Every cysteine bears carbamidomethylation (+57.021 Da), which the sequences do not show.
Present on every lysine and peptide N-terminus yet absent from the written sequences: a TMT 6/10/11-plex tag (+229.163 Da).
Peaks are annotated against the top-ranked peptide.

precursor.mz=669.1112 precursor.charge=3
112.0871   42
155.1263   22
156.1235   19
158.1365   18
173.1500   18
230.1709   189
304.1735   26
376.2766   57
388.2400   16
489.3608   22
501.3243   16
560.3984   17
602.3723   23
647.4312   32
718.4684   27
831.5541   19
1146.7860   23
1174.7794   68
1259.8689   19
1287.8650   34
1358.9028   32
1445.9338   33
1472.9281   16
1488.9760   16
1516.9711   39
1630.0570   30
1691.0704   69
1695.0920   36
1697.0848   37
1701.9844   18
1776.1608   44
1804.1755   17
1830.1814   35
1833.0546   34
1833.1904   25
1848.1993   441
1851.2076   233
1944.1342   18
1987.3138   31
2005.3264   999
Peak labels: y1 = 376.2766 | y2 = 489.3608 | y3 = 560.3984 | y4 = 647.4312 | y5 = 718.4684 | y6 = 831.5541 | b4 = 1174.7794 | b5 = 1287.8650 | b6 = 1358.9028 | b7 = 1445.9338 | b8 = 1516.9711 | b9 = 1630.0570 | a4 = 1146.7860 | a5 = 1259.8689 | a8 = 1488.9760 | prec = 2005.3264 | intact tag = 230.1709
Likeliest peptide: TKKELASALK
How sure: 0.90
Not ruled out: none found
Modified residues: only the fixed ones; Chemical formula: C80[13C]16H169N17[15N]4O23; Monoisotopic mass: 2004.3118 Da; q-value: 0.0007; Measured neutral mass: 2004.312 Da

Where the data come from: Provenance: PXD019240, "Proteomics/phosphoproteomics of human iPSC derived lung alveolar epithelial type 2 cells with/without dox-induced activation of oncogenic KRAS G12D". Sample source (organism): Homo sapiens. Recorded for this sample: strain: iPSC line with NKX2-1 GFP and SFTPC tdTomato reporters; material: iPSC-derived alveolar epithelial type 2 cells; genotype: doxycycline-inducible KRAS G12D in AAVS1; extract: whole proteome; tmt mix: doxycycline vs vehicle. The protease here was trypsin. Instrument of acquisition: Q Exactive HF-X. The software merged each recognised isotope cluster into one peak at charge 1.